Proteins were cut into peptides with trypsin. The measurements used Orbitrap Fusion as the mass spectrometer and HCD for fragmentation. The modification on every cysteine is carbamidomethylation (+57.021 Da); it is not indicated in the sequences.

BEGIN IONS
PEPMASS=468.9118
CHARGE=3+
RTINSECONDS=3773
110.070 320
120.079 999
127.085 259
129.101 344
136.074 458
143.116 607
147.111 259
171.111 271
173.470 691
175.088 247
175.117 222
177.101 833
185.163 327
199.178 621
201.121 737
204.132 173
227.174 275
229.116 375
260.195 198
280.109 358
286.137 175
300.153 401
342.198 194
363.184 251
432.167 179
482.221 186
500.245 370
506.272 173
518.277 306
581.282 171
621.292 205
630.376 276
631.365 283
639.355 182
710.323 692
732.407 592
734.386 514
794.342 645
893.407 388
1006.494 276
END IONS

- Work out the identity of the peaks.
  363.18 y3
500.25 y4
794.34 y6
893.41 y7
1006.49 y8
171.11 b2
286.14 b3
143.12 a2
300.15 internal-ADL
342.20 internal-DLL
432.17 internal-YMH
110.07 Imm-H
136.07 Imm-Y

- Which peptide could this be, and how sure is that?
  1) VADLLVYMHSKE 99%

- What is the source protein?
  Glyceraldehyde-3-phosphate dehydrogenase (H4Q32_017240, A0ABQ8LX11), residues 444 to 455.

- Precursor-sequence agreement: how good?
  The expected m/z is 468.9112, making the error +1.2 ppm.